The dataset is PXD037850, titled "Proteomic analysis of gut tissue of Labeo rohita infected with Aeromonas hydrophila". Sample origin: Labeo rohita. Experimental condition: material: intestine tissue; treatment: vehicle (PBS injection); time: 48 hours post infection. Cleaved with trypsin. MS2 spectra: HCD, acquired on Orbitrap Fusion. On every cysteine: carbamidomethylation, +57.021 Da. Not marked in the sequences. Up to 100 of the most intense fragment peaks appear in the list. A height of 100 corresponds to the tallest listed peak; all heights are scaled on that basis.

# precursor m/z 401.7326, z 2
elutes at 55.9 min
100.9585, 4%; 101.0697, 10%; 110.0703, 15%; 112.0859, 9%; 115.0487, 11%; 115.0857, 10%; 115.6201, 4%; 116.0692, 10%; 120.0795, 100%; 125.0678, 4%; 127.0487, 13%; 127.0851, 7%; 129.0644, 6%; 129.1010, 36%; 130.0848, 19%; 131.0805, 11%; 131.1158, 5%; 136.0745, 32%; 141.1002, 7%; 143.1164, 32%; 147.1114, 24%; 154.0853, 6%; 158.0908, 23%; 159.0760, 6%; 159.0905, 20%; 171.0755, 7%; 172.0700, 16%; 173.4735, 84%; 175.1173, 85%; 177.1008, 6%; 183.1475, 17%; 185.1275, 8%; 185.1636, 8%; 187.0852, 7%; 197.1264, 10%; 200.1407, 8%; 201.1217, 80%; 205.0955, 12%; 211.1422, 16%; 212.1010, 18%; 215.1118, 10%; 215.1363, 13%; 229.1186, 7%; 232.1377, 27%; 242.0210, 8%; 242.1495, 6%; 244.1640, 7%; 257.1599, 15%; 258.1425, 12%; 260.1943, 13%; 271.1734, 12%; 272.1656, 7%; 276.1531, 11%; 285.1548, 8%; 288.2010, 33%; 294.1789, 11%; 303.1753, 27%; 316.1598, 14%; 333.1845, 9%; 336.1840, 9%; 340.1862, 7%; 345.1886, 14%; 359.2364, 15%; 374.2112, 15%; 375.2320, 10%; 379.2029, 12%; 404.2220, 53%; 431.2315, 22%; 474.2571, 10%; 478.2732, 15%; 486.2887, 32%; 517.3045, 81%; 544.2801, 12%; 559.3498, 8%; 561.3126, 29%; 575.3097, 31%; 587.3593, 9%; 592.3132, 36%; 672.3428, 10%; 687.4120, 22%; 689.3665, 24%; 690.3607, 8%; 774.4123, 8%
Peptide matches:
* LPNVFGR: confident
Calculated monoisotopic mass: 801.4497 Da; Precursor mass error: +1.2 ppm; Matched intensity: 26%; Cleavages seen: 6 of 6; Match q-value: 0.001; Observed mass: 801.451 Da; Order not fixed by the main ion series: none
Fragment ions: 175.12 -> y1 | 232.14 -> y2 | 379.20 -> y3 | 478.27 -> y4 | 592.31 -> y5 | 689.37 -> y6 | 345.19 -> y6^2+ | 211.14 -> b2 | 158.09 -> y1-NH3 | 215.11 -> y2-NH3 | 672.34 -> y6-NH3 | 183.15 -> a2 | 112.09 -> immonium R-NH3 | 120.08 -> immonium F